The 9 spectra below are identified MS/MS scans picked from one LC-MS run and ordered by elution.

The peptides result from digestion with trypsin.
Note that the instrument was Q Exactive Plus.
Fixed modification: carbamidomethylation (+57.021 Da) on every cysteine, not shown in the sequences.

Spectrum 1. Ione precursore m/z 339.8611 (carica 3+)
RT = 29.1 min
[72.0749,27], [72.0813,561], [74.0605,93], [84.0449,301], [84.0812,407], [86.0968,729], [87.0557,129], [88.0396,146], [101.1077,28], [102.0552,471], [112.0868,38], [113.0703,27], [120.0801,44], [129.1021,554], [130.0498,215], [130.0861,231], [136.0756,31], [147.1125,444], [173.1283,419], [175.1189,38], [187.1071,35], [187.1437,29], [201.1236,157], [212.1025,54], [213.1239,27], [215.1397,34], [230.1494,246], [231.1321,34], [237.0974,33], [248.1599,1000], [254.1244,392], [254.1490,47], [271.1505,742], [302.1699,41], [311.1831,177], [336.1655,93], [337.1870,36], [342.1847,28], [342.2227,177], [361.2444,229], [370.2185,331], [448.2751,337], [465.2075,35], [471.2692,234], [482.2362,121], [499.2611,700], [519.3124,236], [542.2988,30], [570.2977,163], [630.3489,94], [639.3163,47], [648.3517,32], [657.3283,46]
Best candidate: NRVEASITK (confidence 99%)
Marked peaks:
mz,ion
147.1125,y1
74.0605,y1 2+
248.1599,y2
361.2444,y3
448.2751,y4
519.3124,y5
648.3517,y6
271.1505,b2
370.2185,b3
499.2611,b4
570.2977,b5
657.3283,b6
129.1021,y1-H2O
130.0861,y1-NH3
230.1494,y2-H2O
231.1321,y2-NH3
630.3489,y6-H2O
254.1244,b2-NH3
482.2362,b4-NH3
639.3163,b6-H2O
87.0557,a1
342.2227,a3
471.2692,a4
542.2988,a5
173.1283,int. SI-CO
187.1437,int. IT-CO
201.1236,int. SI
215.1397,int. IT
302.1699,int. SIT
72.0813,immonium V
84.0449,immonium E-H2O
84.0812,immonium K-NH3
86.0968,immonium L/I
101.1077,immonium K
102.0552,immonium E
112.0868,immonium R-NH3

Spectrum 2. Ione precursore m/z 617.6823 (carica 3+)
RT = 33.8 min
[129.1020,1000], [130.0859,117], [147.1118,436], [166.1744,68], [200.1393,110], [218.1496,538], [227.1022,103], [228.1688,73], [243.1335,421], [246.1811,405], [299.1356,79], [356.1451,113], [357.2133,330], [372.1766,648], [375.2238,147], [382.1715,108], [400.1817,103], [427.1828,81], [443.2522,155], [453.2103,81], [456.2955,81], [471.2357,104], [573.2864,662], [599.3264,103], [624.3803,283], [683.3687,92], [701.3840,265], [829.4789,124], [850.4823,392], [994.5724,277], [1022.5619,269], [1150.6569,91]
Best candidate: VSIRPAPETAKKPEEAK (confidence 99%)
Marked peaks:
mz,ion
147.1118,y1
218.1496,y2
573.2864,y5
701.3840,y6
829.4789,y7
456.2955,b4
624.3803,b6
850.4823,b8
1022.5619,b10
1150.6569,b11
129.1020,y1-H2O
130.0859,y1-NH3
200.1393,y2-H2O
683.3687,y6-H2O
994.5724,a10
227.1022,int. PE
356.1451,int. PEE
427.1828,int. PEEA

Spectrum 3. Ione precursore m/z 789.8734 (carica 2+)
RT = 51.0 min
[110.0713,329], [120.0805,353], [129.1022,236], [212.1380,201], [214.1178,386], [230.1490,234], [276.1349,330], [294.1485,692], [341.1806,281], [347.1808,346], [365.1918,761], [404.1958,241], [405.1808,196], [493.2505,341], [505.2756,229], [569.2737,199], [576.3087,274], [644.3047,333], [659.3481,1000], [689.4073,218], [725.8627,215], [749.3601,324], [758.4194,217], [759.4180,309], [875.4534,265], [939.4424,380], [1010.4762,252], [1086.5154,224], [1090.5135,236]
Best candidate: LNHQM(+15.99)EGLAFQM(+15.99)K (confidence 90%)
Marked peaks:
mz,ion
294.1485,y2
569.2737,y4
1086.5154,y9
365.1918,b3
493.2505,b4
939.4424,b8
1010.4762,b9
129.1022,y1-H2O
230.1490,y2-CH4SO
404.1958,y3-H2O
405.1808,y3-NH3
505.2756,y4-CH4SO
347.1808,b3-H2O
276.1349,int. FQ
110.0713,immonium H
120.0805,immonium F

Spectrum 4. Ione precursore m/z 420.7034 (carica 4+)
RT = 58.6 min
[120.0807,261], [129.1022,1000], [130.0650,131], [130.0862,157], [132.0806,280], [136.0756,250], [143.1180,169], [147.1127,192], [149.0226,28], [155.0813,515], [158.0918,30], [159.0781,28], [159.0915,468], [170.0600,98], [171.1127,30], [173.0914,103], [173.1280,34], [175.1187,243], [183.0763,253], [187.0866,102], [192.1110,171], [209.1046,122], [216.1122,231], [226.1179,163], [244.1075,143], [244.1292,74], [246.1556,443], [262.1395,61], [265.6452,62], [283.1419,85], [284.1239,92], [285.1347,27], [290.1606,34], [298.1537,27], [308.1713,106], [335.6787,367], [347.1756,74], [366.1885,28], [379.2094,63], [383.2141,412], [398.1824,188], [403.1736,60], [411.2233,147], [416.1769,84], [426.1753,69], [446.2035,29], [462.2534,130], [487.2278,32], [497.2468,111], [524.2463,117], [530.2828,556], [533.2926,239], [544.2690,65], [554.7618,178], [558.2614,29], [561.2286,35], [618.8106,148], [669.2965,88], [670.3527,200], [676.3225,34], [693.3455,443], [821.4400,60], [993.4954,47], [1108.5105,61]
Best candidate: EAGWKDGDKYFHAR (confidence 99%)
Marked peaks:
mz,ion
175.1187,y1
246.1556,y2
383.2141,y3
192.1110,y3 2+
530.2828,y4
265.6452,y4 2+
693.3455,y5
347.1756,y5 2+
821.4400,y6
411.2233,y6 2+
993.4954,y8
497.2468,y8 2+
1108.5105,y9
554.7618,y9 2+
618.8106,y10 2+
158.0918,y1-NH3
366.1885,y3-NH3
676.3225,y5-NH3
183.0763,b2-H2O
426.1753,b4-H2O
669.2965,b6-H2O
173.0914,a2
209.1046,int. HA
216.1122,int. GW-CO
244.1075,int. GW
244.1292,int. KD
285.1347,int. FH
416.1769,int. KDGD
487.2278,int. GWKD
120.0807,immonium F
136.0756,immonium Y
159.0915,immonium W

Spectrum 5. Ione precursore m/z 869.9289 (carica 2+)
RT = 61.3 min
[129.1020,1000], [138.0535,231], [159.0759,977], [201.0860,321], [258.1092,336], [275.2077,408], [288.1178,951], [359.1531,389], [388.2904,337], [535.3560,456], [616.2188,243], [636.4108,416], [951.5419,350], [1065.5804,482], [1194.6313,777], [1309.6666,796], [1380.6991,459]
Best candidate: TGEAADENSEVTFIKK (confidence 99%)
Marked peaks:
mz,ion
275.2077,y2
388.2904,y3
535.3560,y4
636.4108,y5
951.5419,y8
1065.5804,y9
1194.6313,y10
1309.6666,y11
1380.6991,y12
159.0759,b2
288.1178,b3
359.1531,b4
129.1020,y1-H2O
201.0860,int. EA
258.1092,int. GEA

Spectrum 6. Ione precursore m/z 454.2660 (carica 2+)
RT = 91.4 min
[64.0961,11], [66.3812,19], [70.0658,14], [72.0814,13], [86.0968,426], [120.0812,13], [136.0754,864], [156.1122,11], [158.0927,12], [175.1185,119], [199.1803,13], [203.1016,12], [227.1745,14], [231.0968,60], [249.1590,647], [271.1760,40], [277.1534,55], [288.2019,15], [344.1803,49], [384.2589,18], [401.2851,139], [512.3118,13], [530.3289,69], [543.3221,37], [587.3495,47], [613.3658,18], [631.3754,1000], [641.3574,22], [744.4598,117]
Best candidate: YITELLR (confidence 99%)
Marked peaks:
mz,ion
175.1185,y1
288.2019,y2
401.2851,y3
530.3289,y4
631.3754,y5
744.4598,y6
277.1534,b2
158.0927,y1-NH3
271.1760,y2-NH3
384.2589,y3-NH3
613.3658,y5-H2O
249.1590,a2
199.1803,int. LL-CO
203.1016,int. TE-CO
227.1745,int. LL
231.0968,int. TE
344.1803,int. ITE
86.0968,immonium L/I
136.0754,immonium Y

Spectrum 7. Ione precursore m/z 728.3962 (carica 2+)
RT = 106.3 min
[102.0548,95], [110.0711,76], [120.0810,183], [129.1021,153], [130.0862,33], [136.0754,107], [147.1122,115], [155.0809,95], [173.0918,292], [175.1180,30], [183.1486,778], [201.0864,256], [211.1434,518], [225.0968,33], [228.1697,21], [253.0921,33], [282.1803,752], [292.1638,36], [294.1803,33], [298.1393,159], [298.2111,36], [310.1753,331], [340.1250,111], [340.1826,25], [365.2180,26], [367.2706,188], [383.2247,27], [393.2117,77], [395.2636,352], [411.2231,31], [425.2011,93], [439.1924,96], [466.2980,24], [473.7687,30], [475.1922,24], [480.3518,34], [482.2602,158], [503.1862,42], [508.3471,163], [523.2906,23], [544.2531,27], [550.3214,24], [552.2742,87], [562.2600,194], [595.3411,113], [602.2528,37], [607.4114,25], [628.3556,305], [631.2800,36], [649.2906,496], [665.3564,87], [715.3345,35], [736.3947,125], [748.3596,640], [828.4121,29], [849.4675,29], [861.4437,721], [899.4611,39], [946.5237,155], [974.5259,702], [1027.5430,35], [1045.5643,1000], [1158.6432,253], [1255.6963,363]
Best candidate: AEPLALIVSHDYK (confidence 99%)
Marked peaks:
mz,ion
147.1122,y1
310.1753,y2
425.2011,y3
562.2600,y4
649.2906,y5
748.3596,y6
861.4437,y7
974.5259,y8
1045.5643,y9
523.2906,y9 2+
1158.6432,y10
1255.6963,y11
628.3556,y11 2+
201.0864,b2
298.1393,b3
411.2231,b4
482.2602,b5
595.3411,b6
129.1021,y1-H2O
130.0862,y1-NH3
292.1638,y2-H2O
544.2531,y4-H2O
631.2800,y5-H2O
393.2117,b4-H2O
173.0918,a2
383.2247,a4
183.1486,int. PL-CO
211.1434,int. PL
225.0968,int. SH
253.0921,int. HD
282.1803,int. PLA
298.2111,int. LAL
340.1250,int. SHD
340.1826,int. EPL
395.2636,int. PLAL
439.1924,int. VSHD
503.1862,int. SHDY
508.3471,int. PLALI
607.4114,int. PLALIV
102.0548,immonium E
110.0711,immonium H
136.0754,immonium Y

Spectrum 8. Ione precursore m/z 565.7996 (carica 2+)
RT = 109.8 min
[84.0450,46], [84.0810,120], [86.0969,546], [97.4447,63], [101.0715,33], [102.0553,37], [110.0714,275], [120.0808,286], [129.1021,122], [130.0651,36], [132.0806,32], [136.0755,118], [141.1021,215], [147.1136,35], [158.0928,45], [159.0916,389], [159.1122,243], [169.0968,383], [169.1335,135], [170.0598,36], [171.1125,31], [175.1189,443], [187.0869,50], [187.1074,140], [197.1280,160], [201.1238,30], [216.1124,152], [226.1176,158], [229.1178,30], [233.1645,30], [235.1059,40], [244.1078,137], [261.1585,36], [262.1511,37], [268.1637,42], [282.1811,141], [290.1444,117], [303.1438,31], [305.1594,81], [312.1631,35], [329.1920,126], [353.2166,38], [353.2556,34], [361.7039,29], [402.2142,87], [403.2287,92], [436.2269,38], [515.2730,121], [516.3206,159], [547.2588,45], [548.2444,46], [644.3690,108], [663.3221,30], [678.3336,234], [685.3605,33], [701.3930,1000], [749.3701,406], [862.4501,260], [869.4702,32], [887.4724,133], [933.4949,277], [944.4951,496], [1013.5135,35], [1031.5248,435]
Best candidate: VSGWGQLLDR (confidence 99%)
Marked peaks:
mz,ion
175.1189,y1
290.1444,y2
403.2287,y3
644.3690,y5
701.3930,y6
887.4724,y7
944.4951,y8
1031.5248,y9
187.1074,b2
158.0928,y1-NH3
1013.5135,y9-H2O
169.0968,b2-H2O
226.1176,b3-H2O
159.1122,a2
201.1238,int. LD-CO
216.1124,int. GW-CO
229.1178,int. LD
244.1078,int. GW
84.0450,immonium Q-NH3
86.0969,immonium L/I
101.0715,immonium Q
159.0916,immonium W

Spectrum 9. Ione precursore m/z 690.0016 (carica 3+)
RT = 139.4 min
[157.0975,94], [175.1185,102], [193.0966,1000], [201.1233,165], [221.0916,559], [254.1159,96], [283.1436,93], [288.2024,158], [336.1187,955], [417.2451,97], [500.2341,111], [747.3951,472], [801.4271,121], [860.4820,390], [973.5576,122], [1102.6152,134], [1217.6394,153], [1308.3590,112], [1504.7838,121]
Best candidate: GYDMPSSLDELLSKDEIR (confidence 99%)
Marked peaks:
mz,ion
175.1185,y1
288.2024,y2
417.2451,y3
747.3951,y6
860.4820,y7
973.5576,y8
1102.6152,y9
1217.6394,y10
1504.7838,y13
801.4271,y14 2+
221.0916,b2
336.1187,b3
193.0966,a2
201.1233,int. SL
500.2341,int. PSSLD